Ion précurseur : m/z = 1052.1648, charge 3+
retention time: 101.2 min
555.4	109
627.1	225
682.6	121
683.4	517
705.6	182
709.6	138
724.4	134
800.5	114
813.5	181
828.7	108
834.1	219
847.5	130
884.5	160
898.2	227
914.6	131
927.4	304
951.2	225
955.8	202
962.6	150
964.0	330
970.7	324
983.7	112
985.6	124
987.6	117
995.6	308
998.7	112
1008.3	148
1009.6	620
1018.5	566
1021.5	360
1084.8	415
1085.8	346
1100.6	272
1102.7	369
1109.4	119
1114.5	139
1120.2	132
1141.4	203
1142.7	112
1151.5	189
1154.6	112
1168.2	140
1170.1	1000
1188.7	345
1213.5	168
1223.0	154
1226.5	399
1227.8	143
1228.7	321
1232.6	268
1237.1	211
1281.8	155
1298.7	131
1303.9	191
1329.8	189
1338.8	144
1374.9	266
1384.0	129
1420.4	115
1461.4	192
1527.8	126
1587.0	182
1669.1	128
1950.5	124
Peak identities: 683.4 y7 | 998.7 y10 | 1298.7 y14 | 834.1 y17^2+ | 927.4 y19^2+ | 962.6 y20^2+ | 1084.8 y22^2+ | 1141.4 y23^2+ | 1226.5 y25^2+ | 987.6 b9 | 1100.6 b10 | 1213.5 b11-H2O
Sequence: NTTEEEIGLLMAGERPDAGATDAEPPVGDAK
Chance of being right: 90%
Elemental formula: C131H212N36O52S; Error: -1.5 ppm; Explained intensity: 21%; Backbone bonds with an ion: 10 of 30; Protein match: ABC transporter ATP-binding protein (JK351_01465, A0A8T5CIG9); Protein's organism: Haloferax volcanii; Neutral mass: 3153.473 Da

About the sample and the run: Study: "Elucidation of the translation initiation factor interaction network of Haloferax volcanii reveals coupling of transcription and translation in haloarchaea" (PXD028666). Sampled organism(s): Haloferax volcanii. Experimental condition: material: cytoplasmic extract, nickel affinity eluate; extract: His6-tag co-affinity isolation, tryptic digest. The protein sample was treated with trypsin for digestion. MS instrument: LTQ Orbitrap Velos | fragmentation: CID. Fragments were measured at unit resolution, so match them within 0.5 m/z.